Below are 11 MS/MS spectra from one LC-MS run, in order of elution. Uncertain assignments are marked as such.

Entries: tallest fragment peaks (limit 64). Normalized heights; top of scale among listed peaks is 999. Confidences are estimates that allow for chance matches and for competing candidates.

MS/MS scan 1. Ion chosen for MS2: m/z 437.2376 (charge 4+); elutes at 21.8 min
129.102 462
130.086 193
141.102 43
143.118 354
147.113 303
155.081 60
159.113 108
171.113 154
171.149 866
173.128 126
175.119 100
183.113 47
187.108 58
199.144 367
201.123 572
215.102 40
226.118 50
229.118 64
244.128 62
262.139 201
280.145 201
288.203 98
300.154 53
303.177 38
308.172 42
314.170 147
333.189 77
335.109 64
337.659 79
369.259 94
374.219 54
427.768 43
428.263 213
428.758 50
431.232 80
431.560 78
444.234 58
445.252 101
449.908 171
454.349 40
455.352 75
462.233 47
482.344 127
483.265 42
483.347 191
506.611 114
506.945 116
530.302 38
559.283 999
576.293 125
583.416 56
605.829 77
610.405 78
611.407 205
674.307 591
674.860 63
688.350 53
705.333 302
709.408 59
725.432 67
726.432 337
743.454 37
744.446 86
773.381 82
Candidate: DLAVHLEAEKNKHNK
Chance of being right: 0.90
Mods: none | Calculated mass: 1744.9220 Da
Marked peaks: 129.102 (y1-H2O) | 130.086 (y1-NH3) | 147.113 (y1) | 201.123 (a2) | 229.118 (b2) | 244.128 (y2-NH3) | 300.154 (b3) | 449.908 (y11+++) | 506.611 (y13+++) | 506.945 (y13+++ isotope) | 605.829 (y10++) | 674.860 (b12++)
Likely co-fragmented peptide: VVDPETGR [z=2] - 175.119 (y1) | 199.144 (b2) | 314.170 (b3) | 333.189 (y3) | 462.233 (y4) | 559.283 (y5) | 674.307 (y6) | 773.381 (y7)

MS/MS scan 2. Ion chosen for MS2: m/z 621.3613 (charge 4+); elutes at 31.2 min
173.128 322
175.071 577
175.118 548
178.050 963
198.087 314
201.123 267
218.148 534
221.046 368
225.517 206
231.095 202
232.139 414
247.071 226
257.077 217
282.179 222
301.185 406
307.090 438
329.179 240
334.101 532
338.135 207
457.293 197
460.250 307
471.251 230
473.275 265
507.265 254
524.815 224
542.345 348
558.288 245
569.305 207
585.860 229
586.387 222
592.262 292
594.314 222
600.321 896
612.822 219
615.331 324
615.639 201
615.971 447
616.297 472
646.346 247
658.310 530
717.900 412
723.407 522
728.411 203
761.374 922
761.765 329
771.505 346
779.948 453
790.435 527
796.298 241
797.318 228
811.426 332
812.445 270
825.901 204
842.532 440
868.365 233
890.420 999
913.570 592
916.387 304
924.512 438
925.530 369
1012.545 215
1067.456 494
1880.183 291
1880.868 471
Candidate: LSVIHRDVKPSNVLINKEGHVK
Chance of being right: 0.90
Mods: none | Calculated mass: 2481.4180 Da
Marked peaks: 173.128 (a2) | 201.123 (b2) | 282.179 (b3-H2O) | 524.815 (b9++) | 569.305 (y5) | 717.900 (y13++) | 723.407 (b13++) | 728.411 (y19+++) | 779.948 (b14++) | 790.435 (y21+++) | 811.426 (y7) | 924.512 (y8)

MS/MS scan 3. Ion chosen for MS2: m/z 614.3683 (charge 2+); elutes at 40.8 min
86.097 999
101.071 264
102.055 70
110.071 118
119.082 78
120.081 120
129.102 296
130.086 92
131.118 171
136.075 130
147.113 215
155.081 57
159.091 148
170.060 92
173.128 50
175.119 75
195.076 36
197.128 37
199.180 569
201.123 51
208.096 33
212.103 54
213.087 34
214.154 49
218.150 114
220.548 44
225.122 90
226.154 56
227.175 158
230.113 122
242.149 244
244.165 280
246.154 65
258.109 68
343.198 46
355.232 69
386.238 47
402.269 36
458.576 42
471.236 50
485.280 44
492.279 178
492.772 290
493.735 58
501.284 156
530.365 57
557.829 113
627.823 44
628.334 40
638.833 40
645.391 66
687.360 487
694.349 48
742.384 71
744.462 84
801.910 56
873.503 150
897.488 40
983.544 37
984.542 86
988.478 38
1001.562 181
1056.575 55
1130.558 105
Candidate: QLLEDIQKLK
Chance of being right: 0.90
Mods: none | Calculated mass: 1226.7234 Da
Marked peaks: 86.097 (imm(L/I)) | 101.071 (a1) | 102.055 (imm(E)) | 129.102 (y1-H2O) | 130.086 (y1-NH3) | 147.113 (y1) | 214.154 (a2) | 225.122 (b2-NH3) | 242.149 (b2) | 355.232 (b3) | 485.280 (y8-NH3++) | 744.462 (y6) | 873.503 (y7)

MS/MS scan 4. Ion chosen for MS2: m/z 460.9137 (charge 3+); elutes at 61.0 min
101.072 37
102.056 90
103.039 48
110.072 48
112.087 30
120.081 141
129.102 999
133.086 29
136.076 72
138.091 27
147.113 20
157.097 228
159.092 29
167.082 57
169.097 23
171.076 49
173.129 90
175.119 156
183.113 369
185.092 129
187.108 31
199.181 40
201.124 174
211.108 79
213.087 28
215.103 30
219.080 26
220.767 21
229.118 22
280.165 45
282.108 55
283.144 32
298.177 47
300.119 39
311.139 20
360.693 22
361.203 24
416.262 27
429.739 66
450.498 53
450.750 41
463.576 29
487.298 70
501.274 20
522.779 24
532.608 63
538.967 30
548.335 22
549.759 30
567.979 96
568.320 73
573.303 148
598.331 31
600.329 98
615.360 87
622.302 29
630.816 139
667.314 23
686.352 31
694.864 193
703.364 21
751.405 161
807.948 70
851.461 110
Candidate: FYEQVVQAIQR
Chance of being right: 0.90
Mods: none | Calculated mass: 1379.7197 Da
Marked peaks: 101.072 (imm(Q)) | 102.056 (imm(E)) | 112.087 (imm(R-NH3)) | 120.081 (imm(F)) | 136.076 (imm(Y)) | 175.119 (y1) | 283.144 (a2) | 311.139 (b2) | 416.262 (y3) | 487.298 (y4) | 598.331 (y5-NH3) | 615.360 (y5) | 667.314 (b5)

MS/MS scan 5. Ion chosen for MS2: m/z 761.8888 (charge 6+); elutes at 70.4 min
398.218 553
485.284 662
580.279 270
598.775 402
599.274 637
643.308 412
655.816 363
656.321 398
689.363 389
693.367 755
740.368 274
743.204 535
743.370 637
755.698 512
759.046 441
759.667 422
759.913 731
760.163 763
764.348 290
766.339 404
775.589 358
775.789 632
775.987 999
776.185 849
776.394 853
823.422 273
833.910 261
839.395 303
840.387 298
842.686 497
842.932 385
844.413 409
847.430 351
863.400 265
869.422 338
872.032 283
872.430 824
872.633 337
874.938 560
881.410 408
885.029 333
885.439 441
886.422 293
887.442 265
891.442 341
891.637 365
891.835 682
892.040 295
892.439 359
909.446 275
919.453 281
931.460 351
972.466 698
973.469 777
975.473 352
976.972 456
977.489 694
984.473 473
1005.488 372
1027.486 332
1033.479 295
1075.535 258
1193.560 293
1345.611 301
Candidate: IPPRGGDGPSHESEDFPRPLVTLPGRQPQQRPWWTGWFGK
Chance of being right: 0.60
Marked peaks: 693.367 (b7) | 759.046 (p-NH3^6) | 766.339 (b15++) | 847.430 (b9) | 892.439 (y14-H2O++)
Likely co-fragmented peptide: DSIEKEHVEEISELFYDAK [z=3] - 643.308 (y5) | 839.395 (b7) | 885.439 (y7) | 972.466 (y8)

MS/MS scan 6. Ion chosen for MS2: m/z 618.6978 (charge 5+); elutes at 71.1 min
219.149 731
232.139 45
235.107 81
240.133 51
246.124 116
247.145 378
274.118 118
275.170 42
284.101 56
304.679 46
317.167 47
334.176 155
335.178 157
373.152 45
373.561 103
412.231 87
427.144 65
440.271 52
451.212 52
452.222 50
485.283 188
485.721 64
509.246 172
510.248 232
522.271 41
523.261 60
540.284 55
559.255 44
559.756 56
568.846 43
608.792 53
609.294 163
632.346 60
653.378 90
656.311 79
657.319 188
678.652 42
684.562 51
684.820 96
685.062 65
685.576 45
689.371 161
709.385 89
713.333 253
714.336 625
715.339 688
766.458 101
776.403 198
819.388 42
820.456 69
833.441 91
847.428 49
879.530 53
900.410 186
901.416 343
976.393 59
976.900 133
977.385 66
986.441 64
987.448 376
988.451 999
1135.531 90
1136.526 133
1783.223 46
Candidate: [Gln->pyro-Glu]-QLKPWCWYCNRDFDDEKILIQHQK
Chance of being right: 0.90
Mods: cyclisation to pyroglutamate on the N-terminus | Calculated mass: 3088.4688 Da
Marked peaks: 275.170 (y2) | 412.231 (y3) | 440.271 (y7++) | 523.261 (y4-NH3) | 540.284 (y4) | 568.846 (y9++) | 653.378 (y5) | 766.458 (y6) | 879.530 (y7)

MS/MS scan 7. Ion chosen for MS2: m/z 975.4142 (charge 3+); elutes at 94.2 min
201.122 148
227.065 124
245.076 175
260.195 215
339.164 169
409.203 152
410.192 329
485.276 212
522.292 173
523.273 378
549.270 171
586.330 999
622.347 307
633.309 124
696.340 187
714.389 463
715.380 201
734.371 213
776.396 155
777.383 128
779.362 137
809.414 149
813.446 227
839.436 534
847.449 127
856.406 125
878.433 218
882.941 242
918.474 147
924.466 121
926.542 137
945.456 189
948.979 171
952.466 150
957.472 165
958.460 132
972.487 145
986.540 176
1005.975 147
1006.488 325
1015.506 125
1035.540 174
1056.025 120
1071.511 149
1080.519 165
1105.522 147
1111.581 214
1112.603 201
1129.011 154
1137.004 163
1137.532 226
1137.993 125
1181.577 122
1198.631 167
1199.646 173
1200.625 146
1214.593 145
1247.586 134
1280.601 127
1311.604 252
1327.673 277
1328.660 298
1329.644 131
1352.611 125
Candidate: [Acetyl]-M[Oxidation]EDSM[Oxidation]DMDMSPLRPQNYLFGCELK
Chance of being right: 0.65
Competing matches: [Acetyl]-MEDSM[Oxidation]DM[Oxidation]DMSPLRPQNYLFGCELK (0.10); [Acetyl]-MEDSM[Oxidation]DMDM[Oxidation]SPLRPQNYLFGCELK (0.05)
Marked peaks (best match): 260.195 (y2) | 549.270 (y5) | 696.340 (y6) | 734.371 (y12++) | 809.414 (y7) | 839.436 (y14++) | 972.487 (y8) | 1005.975 (y17++) | 1071.511 (y18++) | 1129.011 (y19++) | 1214.593 (y10)

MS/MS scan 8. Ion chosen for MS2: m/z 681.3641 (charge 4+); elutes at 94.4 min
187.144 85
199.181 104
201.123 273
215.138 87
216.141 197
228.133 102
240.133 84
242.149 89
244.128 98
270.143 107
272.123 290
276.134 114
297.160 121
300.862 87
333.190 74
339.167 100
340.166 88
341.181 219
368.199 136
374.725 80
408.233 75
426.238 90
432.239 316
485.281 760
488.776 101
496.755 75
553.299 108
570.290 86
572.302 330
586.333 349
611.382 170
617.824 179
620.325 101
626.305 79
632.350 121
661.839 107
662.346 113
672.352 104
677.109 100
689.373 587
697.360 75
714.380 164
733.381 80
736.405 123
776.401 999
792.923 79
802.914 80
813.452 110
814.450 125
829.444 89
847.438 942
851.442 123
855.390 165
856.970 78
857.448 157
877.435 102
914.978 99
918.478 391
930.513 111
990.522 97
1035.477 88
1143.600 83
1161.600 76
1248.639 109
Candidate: IRDILHDLEEIQEKLQESVTWK
Chance of being right: 0.90
Mods: none | Calculated mass: 2721.4337 Da
Marked peaks: 333.190 (y2) | 374.725 (b6++) | 432.239 (b7++) | 488.776 (b8++) | 553.299 (b9++) | 611.382 (b5) | 617.824 (b10++) | 677.109 (p-NH3++++) | 802.914 (b13++) | 877.435 (y7) | 914.978 (b15-NH3++) | 990.522 (y8)

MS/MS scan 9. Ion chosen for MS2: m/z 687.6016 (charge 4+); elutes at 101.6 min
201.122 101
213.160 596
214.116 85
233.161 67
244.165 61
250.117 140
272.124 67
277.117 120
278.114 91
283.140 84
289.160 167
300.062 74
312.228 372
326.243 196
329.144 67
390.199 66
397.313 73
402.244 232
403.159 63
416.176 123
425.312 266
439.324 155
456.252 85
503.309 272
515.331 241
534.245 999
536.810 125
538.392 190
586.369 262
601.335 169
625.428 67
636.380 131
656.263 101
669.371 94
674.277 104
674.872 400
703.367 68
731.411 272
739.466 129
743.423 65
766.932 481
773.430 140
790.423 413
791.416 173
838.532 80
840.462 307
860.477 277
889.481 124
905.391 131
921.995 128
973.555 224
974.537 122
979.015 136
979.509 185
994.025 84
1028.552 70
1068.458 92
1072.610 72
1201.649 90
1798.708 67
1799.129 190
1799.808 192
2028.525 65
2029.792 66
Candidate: VGMDSTTVNYFALFEVISHSFVRK
Chance of being right: 0.99
Mods: none | Calculated mass: 2746.3789 Da
Marked peaks: 390.199 (internal-LFE) | 403.159 (b4) | 536.810 (y9++) | 601.335 (y10++) | 636.380 (y5) | 674.277 (b7-H2O) | 674.872 (y11++) | 731.411 (y12++) | 766.932 (y13++) | 773.430 (y6) | 840.462 (y14++) | 860.477 (y7) | 905.391 (b9) | 921.995 (y15++) | 973.555 (y8) | 979.015 (y16++) | 979.509 (y16++ isotope) | 1028.552 (y17++) | 1068.458 (b10) | 1072.610 (y9) | 1201.649 (y10)

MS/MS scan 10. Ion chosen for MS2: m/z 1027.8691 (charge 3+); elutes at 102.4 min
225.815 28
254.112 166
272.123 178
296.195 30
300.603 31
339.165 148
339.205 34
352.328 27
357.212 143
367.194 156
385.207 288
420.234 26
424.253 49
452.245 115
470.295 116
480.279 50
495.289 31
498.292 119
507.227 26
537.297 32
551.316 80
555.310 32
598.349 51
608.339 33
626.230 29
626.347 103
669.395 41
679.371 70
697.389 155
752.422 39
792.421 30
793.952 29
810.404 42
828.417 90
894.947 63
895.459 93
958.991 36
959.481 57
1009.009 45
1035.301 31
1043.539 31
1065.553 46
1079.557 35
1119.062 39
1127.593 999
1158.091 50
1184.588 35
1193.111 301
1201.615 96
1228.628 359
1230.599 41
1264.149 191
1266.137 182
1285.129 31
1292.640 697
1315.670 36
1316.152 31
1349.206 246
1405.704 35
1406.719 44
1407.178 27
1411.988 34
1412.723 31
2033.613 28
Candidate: PSSLLGAAMPASTSAAALQEALENAGRLIDR
Chance of being right: 0.90
Mods: none | Calculated mass: 3080.5924 Da
Marked peaks: 254.112 (b3-H2O) | 272.123 (b3) | 357.212 (a4) | 367.194 (b4-H2O) | 385.207 (b4) | 470.295 (a5) | 480.279 (b5-H2O) | 498.292 (b5) | 537.297 (b6-H2O) | 555.310 (b6) | 608.339 (b7-H2O) | 626.347 (b7) | 669.395 (a8) | 679.371 (b8-H2O) | 697.389 (b8) | 810.404 (b9-H2O) | 828.417 (b9) | 1043.539 (y9) | 1065.553 (b12-H2O) | 1119.062 (y22-NH3++) | 1127.593 (y22++) | 1184.588 (b13) | 1193.111 (y23++) | 1228.628 (y24++) | 1264.149 (y25++) | 1292.640 (y26++) | 1349.206 (y27++)

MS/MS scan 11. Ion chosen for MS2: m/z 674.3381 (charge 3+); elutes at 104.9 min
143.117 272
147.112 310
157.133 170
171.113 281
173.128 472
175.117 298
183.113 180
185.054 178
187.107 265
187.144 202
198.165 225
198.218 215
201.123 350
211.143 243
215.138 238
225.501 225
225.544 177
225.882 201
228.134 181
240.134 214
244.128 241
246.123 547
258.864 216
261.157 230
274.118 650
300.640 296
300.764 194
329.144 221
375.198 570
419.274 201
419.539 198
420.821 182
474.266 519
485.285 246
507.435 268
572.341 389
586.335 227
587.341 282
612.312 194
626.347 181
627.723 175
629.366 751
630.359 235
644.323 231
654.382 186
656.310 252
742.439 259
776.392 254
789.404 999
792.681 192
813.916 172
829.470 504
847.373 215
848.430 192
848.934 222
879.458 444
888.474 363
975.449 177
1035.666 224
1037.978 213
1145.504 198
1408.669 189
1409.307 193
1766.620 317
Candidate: SWSVGLSVADMVDSIVNNK
Chance of being right: 0.90
Mods: none | Calculated mass: 2019.9935 Da
Marked peaks: 147.112 (y1) | 244.128 (y2-NH3) | 246.123 (a2) | 261.157 (y2) | 274.118 (b2) | 375.198 (y3) | 474.266 (y4) | 612.312 (b6-H2O) | 789.404 (y7) | 888.474 (y8)

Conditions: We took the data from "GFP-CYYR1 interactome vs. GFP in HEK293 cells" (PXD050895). The sample was sourced from Homo sapiens. Experimental condition: strain: HEK293; material: cell lysate; extract: GFP-Trap affinity pull-down. Proteins were subjected to digestion with trypsin. Spectra from Q Exactive HF-X, fragmentation method HCD.